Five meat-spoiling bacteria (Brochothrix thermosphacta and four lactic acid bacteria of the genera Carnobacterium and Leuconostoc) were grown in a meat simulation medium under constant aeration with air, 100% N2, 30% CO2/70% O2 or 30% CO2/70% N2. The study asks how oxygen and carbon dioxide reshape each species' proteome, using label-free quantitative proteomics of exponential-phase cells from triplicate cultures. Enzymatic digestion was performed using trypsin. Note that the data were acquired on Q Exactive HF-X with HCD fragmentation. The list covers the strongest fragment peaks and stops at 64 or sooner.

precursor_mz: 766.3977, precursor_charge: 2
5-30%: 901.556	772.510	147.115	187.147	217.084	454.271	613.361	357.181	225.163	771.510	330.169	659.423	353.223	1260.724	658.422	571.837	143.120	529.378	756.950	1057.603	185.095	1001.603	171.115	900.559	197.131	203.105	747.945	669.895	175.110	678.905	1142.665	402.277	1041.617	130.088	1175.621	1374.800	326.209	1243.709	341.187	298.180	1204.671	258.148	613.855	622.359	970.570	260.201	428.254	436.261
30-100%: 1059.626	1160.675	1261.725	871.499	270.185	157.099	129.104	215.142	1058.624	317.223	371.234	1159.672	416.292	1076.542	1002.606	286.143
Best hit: GLDAVDEDAMIAALK (confidence 90%)
Molecular formula: C65H110N16O24S | Calculated mass: 1530.7600 Da | Error: +13.6 ppm | Intensity explained: 16% | Bonds covered: 7 of 14 | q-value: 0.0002 | Protein match: NAD(P)H-binding protein (C122C_0846, A0A9Q3XVR1) | Location: 43-57 | Protein's organism: Leuconostoc gasicomitatum | Measured neutral mass: 1530.781 Da | Order not fixed by the main ion series: G1-L2, D6-I11
Fragment ions:
y1-H2O: 129.104
y1-NH3: 130.088
a2: 143.120
y1: 147.115
b2: 171.115
a3: 258.148
y2: 260.201
b3: 286.143
b4: 357.181
y4: 402.277
y10: 1076.542
y11: 1175.621
Probably mixed in: GVLTTGTEIEIVGLK (2+, m/z 765.45): b2 157.099, b3 270.185, y3 317.223, b4 371.234, y4 416.292, y5 529.378, y6 658.422, y7 771.510, y9 1001.603, y10 1058.624, y11 1159.672, y12 1260.724